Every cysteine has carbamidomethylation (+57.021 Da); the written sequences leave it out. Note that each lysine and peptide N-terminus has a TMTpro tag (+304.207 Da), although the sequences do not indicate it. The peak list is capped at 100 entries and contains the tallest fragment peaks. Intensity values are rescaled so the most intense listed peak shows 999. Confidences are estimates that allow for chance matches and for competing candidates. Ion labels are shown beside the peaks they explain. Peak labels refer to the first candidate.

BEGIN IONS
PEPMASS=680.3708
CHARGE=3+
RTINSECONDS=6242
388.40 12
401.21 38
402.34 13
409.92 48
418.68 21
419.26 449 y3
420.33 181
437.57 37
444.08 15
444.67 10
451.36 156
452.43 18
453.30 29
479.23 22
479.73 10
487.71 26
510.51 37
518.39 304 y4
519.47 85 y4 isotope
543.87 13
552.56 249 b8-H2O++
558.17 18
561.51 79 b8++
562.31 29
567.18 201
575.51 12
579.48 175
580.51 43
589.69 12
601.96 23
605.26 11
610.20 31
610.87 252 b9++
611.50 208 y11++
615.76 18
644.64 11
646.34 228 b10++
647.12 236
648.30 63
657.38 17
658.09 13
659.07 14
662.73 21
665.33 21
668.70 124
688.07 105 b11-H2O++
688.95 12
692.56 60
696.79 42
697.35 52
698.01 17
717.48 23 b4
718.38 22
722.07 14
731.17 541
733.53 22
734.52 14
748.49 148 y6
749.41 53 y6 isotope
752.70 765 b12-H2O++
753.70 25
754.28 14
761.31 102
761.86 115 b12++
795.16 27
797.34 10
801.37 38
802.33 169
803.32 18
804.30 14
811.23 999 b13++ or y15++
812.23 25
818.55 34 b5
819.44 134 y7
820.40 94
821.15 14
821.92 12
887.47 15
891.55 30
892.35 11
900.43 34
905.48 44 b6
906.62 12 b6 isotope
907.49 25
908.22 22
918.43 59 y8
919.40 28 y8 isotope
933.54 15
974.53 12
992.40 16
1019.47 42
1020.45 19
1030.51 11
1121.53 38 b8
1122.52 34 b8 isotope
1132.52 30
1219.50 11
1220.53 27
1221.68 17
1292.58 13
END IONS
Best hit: LGELTSSEVATEVPFR, 0.99
Modified residues: only the fixed ones
Chemical formula: C84[13C]7H148N20[15N]2O30
Calculated monoisotopic mass: 2038.0907 Da
Error: -0.1 ppm
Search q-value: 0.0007
Termini: one end was not made by the enzyme
Order not shown by the fragments: L1-L4, S7-E8, T11-E12, P14-R16

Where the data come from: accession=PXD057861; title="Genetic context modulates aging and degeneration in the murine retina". Source organism: Mus musculus. Digestion was done with trypsin. The instrument in this experiment was Orbitrap Eclipse; ions were fragmented by CID. MS2 resolution: low (0.5 m/z tolerance).